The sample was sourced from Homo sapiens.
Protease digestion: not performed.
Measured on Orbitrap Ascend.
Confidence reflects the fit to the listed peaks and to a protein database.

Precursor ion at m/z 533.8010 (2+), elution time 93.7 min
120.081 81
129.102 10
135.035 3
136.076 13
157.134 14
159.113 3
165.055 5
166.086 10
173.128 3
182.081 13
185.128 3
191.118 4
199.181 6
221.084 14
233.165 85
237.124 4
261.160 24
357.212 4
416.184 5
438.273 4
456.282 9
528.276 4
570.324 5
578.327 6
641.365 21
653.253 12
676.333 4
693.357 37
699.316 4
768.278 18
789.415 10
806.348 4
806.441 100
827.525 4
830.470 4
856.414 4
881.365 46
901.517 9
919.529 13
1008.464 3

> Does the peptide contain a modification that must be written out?
No, nothing to report.

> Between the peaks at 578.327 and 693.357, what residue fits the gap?
The difference is 115.030, which corresponds to aspartate (D), residue mass 115.027.

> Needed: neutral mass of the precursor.
Mass (neutral) 1065.587 Da, computed as (m/z − 1.00728) × 2.

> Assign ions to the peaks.
166.086,y1 +F
237.124,y2 +A
578.327,y5 +KVN
693.357,y6 +D
806.441,y7 +I
919.529,y8 +L
261.160,b2 +FL
830.470,b7
901.517,b8 +A
676.333,y6-NH3
789.415,y7-NH3
233.165,a2
357.212,IDK internal
456.282,IDKV internal
120.081,imm. F

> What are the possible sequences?
FLIDKVNAF (prob. 99%)

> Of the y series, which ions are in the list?
y1, y2, y5, y6, y7 and y8.

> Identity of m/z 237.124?
m/z 237.124 is y2: the last 2 residues (AF), charge 1+.